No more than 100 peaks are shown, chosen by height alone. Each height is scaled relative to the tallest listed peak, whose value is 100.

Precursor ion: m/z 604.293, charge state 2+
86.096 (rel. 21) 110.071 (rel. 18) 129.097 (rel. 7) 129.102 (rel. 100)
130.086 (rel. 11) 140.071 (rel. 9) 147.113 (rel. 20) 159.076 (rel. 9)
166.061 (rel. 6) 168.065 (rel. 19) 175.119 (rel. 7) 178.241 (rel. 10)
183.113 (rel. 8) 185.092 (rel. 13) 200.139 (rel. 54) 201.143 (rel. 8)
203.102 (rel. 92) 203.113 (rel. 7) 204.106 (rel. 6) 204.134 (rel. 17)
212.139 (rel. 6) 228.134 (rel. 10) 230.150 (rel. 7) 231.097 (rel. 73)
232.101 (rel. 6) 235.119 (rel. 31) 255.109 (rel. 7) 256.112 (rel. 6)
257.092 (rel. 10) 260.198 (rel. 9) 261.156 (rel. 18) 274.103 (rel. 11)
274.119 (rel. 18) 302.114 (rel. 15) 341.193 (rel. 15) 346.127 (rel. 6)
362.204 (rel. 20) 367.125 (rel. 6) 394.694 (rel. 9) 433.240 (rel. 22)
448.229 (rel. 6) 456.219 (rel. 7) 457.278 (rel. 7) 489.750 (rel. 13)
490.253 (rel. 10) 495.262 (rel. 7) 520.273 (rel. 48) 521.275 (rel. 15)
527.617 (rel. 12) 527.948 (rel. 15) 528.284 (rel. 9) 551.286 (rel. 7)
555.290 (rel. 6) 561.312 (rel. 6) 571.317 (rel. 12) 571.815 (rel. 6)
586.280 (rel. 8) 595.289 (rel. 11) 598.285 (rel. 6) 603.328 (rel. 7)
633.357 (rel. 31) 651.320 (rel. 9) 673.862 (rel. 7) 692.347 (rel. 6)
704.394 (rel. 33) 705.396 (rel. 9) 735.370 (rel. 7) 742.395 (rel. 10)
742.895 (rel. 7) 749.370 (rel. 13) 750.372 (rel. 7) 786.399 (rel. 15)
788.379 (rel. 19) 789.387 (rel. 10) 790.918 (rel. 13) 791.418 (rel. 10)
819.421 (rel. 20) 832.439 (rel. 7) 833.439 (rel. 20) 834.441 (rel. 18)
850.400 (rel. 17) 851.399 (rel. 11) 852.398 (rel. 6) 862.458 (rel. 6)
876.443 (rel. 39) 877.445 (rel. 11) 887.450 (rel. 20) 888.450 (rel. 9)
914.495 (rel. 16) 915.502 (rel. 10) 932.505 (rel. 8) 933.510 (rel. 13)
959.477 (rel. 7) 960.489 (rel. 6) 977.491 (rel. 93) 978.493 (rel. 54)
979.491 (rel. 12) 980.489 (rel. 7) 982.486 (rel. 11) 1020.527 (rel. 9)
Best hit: TETGDALSATGGK (0.99)
Mods: none; Formula: C48H82N14O22; Monoisotopic mass: 1206.5728 Da; Precursor neutral mass: 1206.571 Da; Order taken from the database: T1-E2
Ions assigned:
129.102  y(1)-H2O+
977.491  y(11)+
203.102  a(2)+
231.097  b(2)+
978.493  y(11)+ M+1
520.273  y(6)+
876.443  y(10)+
704.394  y(8)+
633.357  y(7)+
433.240  y(5)+
86.096  Imm-L/I
147.113  y(1)+
362.204  y(4)+
819.421  y(9)+
261.156  y(3)+
204.134  y(2)+
521.275  y(6)+ M+1
979.491  y(11)+ M+2
274.103  int. TGD
877.445  y(10)+ M+1
130.086  y(1)-NH3+
595.289  p-H2O++
705.396  y(8)+ M+1
980.489  y(11)+ M+3
959.477  y(11)-H2O+
232.101  b(2)+ M+1
960.489  y(11)-H2O+ M+1
204.106  a(2)+ M+1
Likely also present: TKPHVNIGTIGHVDHGK/3 at m/z 603.99, with b(2)+ 230.150, y(3)+ 341.193, y(4)+ 456.219, y(5)+ 555.290, y(6)+ 692.347, y(7)+ 749.370, y(8)+ 862.458, y(10)+ 1020.527

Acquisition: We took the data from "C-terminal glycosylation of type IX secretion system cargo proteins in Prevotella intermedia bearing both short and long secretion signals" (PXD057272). Organism of origin: Prevotella intermedia ATCC 25611 = DSM 20706. Proteins were subjected to digestion with trypsin. The mass spectrometer used for acquisition was Orbitrap Fusion Lumos.